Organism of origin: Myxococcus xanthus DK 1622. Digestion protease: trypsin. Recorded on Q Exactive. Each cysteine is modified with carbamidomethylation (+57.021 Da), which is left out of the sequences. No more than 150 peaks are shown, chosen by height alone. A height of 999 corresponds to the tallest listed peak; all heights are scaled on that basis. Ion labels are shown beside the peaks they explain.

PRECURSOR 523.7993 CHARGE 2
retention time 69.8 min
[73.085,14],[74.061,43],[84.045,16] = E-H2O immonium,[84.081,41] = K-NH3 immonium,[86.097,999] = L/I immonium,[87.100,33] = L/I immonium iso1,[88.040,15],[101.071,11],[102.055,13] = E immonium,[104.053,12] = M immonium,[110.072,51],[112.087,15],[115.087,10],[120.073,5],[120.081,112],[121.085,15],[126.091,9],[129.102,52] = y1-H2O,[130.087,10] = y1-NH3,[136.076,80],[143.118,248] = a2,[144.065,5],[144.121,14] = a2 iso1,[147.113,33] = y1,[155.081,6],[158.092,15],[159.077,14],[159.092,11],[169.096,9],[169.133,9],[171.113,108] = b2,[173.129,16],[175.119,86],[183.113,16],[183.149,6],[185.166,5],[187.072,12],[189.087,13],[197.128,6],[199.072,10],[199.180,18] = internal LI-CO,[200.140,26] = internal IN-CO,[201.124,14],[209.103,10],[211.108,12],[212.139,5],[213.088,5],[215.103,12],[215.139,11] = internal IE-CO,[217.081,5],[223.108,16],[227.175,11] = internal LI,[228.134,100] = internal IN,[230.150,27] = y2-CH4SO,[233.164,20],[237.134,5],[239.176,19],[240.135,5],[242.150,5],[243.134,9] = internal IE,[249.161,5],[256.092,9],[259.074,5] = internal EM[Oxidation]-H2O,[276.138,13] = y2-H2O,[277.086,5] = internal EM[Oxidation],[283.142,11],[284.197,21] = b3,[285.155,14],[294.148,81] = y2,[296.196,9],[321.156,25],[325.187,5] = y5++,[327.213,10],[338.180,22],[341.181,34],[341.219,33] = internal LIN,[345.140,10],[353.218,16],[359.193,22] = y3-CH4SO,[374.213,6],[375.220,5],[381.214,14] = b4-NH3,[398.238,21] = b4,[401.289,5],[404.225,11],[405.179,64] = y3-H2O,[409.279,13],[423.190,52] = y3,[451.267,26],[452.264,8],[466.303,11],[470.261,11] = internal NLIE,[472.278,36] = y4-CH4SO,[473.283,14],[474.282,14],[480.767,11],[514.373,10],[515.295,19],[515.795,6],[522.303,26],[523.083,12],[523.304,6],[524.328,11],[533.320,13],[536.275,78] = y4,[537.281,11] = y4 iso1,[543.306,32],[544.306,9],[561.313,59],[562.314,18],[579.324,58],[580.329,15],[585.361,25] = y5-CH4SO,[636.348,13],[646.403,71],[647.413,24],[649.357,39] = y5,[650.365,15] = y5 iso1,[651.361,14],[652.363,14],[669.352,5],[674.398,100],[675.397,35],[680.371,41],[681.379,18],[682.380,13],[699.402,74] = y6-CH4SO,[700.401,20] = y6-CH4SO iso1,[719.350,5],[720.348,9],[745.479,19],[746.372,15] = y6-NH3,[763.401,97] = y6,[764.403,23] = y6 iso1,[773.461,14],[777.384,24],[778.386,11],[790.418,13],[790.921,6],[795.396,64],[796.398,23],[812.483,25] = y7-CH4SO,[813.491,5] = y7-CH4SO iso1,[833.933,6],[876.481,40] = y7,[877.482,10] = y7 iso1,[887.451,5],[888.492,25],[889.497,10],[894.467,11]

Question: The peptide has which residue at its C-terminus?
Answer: Lysine, K.

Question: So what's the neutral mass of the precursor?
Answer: 1045.584 Da, the result of (m/z minus 1.00728) times 2.

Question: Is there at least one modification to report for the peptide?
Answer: Yes. On the peptide: oxidation on M8.

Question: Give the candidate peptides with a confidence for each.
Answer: GLINLIEM[Oxidation]K (firm)
Probable co-eluting peptide: VHFGPLPVDMVAQR, charge 3, m/z 522.61; its peaks: 175.12: y1; 237.13: b2; 374.21: y3; 473.28: y4; 651.36: b6; 719.35: y6